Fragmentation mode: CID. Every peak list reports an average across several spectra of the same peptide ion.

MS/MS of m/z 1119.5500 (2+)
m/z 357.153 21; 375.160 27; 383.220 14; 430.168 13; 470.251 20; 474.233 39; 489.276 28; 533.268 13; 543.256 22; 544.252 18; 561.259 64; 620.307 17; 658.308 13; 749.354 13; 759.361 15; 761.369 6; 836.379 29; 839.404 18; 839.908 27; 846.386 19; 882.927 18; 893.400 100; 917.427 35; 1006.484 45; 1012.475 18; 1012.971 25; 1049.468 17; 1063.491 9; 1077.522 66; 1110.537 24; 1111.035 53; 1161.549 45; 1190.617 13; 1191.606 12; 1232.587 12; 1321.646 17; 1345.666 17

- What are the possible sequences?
  * LTC[Carbamidomethyl]VSPTSAMIALGSEMSGGIR	99%

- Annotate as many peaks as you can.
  {"b3-18": 357.153, "b3": 375.160, "b4": 474.233, "y5": 489.276, "a5": 533.268, "b5-18": 543.256, "b5": 561.259, "y6": 620.307, "b6": 658.308, "y7": 749.354, "b7": 759.361, "y8": 836.379, "y17^2": 839.404, "y17^2 isotope": 839.908, "b8": 846.386, "y18^2": 882.927, "y9": 893.400, "b9": 917.427, "y10": 1006.484, "y20^2": 1012.475, "y20^2 isotope": 1012.971, "y11": 1077.522, "precursor-18^2": 1110.537, "precursor-17^2": 1111.035, "b11": 1161.549, "y12": 1190.617, "y12 isotope": 1191.606, "b12": 1232.587, "y13": 1321.646, "b13": 1345.666}

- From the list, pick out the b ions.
  b3, b4, b5, b6, b7, b8, b9, b11, b12 and b13.

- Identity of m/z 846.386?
  The peak at m/z 846.386 is the ion b8, which here means the first 8 residues (LTCVSPTS), charge 1+.

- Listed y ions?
  y5, y6, y7, y8, y9, y10, y11, y12, y13, y17, y18 and y20.

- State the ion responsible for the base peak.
  What appears at m/z 893.400 is y9, namely the last 9 residues (GSEMSGGIR), charge 1+.